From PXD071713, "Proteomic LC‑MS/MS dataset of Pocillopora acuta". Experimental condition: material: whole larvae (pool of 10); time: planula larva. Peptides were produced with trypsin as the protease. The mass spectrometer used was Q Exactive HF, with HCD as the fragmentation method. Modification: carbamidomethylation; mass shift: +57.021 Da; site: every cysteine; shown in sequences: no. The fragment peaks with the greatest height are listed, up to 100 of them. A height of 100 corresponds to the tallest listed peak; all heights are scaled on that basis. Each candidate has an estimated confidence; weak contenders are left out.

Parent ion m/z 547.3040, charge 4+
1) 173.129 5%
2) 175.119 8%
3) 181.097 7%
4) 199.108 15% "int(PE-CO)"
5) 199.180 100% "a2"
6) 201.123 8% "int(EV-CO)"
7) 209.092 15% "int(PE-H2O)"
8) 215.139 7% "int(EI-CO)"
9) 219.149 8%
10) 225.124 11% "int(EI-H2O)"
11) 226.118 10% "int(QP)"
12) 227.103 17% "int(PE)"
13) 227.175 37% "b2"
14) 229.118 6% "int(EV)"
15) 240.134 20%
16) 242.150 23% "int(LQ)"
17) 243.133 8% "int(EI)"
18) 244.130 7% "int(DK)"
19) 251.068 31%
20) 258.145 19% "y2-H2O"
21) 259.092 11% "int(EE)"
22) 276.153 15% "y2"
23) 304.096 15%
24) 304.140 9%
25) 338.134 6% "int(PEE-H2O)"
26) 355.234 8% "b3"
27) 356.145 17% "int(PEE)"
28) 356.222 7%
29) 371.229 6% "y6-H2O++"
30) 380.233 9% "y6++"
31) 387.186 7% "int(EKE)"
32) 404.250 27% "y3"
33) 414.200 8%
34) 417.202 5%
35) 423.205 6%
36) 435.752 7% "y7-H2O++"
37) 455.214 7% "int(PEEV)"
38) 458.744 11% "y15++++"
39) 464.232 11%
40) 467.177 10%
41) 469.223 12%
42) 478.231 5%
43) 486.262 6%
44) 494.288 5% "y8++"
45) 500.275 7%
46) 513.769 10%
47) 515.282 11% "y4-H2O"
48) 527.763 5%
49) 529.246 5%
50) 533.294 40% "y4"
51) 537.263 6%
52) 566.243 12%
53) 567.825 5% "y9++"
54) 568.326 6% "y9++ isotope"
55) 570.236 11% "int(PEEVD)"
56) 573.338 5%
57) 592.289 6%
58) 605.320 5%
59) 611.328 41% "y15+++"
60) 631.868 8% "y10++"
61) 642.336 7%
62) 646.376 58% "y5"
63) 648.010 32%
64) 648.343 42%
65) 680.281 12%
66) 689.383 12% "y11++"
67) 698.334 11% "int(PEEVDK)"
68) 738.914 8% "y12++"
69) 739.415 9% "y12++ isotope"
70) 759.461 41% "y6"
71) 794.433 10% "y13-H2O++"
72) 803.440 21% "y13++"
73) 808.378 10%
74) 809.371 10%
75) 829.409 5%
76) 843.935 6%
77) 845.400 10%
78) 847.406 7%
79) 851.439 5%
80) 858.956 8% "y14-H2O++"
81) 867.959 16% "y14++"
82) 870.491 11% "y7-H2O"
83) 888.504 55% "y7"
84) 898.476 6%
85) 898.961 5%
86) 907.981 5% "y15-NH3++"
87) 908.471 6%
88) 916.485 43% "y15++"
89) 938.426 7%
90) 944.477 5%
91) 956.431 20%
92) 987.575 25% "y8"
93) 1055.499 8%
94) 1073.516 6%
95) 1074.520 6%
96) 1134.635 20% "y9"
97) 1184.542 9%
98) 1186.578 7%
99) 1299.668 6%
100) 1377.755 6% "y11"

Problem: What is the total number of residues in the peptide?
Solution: Length: 18 residues.

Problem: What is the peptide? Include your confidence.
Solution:
#1 ILQPEEVDKFVEIIEKEK: 0.99